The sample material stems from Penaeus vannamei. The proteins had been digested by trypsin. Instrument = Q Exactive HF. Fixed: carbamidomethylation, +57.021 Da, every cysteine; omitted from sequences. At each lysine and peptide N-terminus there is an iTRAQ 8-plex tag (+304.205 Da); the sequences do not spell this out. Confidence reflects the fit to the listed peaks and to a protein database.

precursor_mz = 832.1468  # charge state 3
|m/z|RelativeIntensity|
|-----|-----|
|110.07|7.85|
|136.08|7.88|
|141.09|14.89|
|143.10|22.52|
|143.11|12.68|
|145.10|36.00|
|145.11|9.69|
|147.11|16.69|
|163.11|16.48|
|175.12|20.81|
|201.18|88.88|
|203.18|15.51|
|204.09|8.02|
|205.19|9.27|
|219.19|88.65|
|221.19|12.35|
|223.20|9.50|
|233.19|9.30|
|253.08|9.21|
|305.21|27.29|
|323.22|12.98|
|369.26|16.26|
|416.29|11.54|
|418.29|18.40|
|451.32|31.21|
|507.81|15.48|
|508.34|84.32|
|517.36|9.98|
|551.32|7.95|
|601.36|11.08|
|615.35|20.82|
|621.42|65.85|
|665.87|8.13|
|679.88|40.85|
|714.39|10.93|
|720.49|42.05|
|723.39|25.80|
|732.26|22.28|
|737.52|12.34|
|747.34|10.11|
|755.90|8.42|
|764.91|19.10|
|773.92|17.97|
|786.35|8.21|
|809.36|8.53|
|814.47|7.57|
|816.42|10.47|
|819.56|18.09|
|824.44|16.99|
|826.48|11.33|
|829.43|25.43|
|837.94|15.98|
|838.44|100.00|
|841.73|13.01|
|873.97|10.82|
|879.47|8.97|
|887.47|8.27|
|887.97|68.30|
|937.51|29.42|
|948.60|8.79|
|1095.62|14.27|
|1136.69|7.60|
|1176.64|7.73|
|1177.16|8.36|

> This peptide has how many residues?
It has 14 residues.

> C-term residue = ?
K, lysine.

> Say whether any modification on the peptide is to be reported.
Modifications to report: none.

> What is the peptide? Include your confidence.
KYNSQESTEVVIGK
How sure: near certain
Lower-ranked matches: nothing close

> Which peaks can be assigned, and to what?
136.08: Imm-Y | 305.21: whole tag | 369.26: b1++ | 451.32: y1 | 507.81: b3++ | 508.34: y2 | 551.32: b4++ | 615.35: b5++ | 621.42: y3 | 679.88: b6++ | 714.39: b7-H2O++ | 720.49: y4 | 723.39: b7++ | 737.52: b1 | 764.91: b8-H2O++ | 773.92: b8++ | 819.56: y5 | 826.48: precursor-NH3+++ | 829.43: b9-H2O++ | 838.44: b9++ | 879.47: y13++ | 887.97: b10++ | 937.51: b11++ | 948.60: y6 | 1136.69: y8

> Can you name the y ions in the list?
y1, y2, y3, y4, y5, y6, y8 and y13.